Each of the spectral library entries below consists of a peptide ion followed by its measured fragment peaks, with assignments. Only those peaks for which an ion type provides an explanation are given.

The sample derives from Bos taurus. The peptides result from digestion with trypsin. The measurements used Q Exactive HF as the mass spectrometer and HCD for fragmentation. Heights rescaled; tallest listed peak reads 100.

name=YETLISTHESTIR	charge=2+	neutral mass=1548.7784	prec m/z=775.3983
        mz      Abund        Ion
--------------------------------
   110.071          6     imm. H
   136.076         15     imm. Y
   175.119         16         y1
   187.144         11 int(TL-CO)
   215.139         10    int(TL)
   265.118         25         a2
   293.113         39         b2
   376.150         23     b3-H2O
   394.160         40         b3
   465.736          6      y8 2+
   476.282         11         y4
   479.248          5         a4
   489.234         13     b4-H2O
   507.244          9         b4
   522.274          9      y9 2+
   578.820          5     y10 2+
   605.324         11         y5
   629.343          9     y11 2+
   693.857          4     y12 2+
   742.381         22         y6
   766.391          4 prec-H2O 2+
   843.430         21         y7
   912.453          5     y8-H2O
   930.461        100         y8
  1043.546         52         y9
  1156.629         15        y10
  1257.674         22        y11
Probability: 99%

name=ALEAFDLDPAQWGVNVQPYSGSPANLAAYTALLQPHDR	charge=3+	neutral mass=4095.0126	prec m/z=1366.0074
        mz      Abund        Ion
--------------------------------
   157.134         28         a2
   175.119         22         y1
   185.128         36         b2
   297.156         15   int(PAQ)
   314.171         37         b3
   385.206         28         b4
   524.256        100         y4
   647.303         23         b6
   652.314         38         y5
   760.386         13         b7
   765.396         27         y6
   875.415         19         b8
   878.483         20         y7
   919.488         32     y17 2+
   949.522         20         y8
  1050.565         37         y9
  1121.566         31     y21 2+
  1213.631         34        y10
  1284.662         33        y11
  1355.706         37        y12
  1468.788         12        y13
  1518.767         43 y28-NH3 2+
  1611.312         16     y30 2+
  1611.818         38 y30 2+ iso1
  1750.932         30        y16
  1819.931         32    y17-H2O
  1820.909         19    y17-NH3
  2242.150         16        y21
Probability: 99%

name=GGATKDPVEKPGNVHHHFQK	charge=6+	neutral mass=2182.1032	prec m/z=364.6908
        mz      Abund        Ion
--------------------------------
   110.071         88     imm. H
   115.050          9         b2
   120.081         16     imm. F
   129.102        100     y1-H2O
   130.086         11     y1-NH3
   147.113         20         y1
   258.147         16     y2-NH3
   269.126         10     b4-H2O
   275.173          8         y2
   280.155          8      y4 2+
   345.176         18   int(TKD)
   348.680         10      y5 2+
   400.871         14     y10 3+
   401.209         15 y10 3+ iso1
   416.215         11  int(ATKD)
   422.240          8         y3
   483.262         17 b10-H2O 2+
   519.612          8     y13 3+
   551.954         11     y14 3+
   552.277         17      y9 2+
   559.295         11         y4
   600.804         47     y10 2+
   696.355         13         y5
Probability: 90%
Could also be: ETRNPVERPGNVHHHFQK at M+1, 10%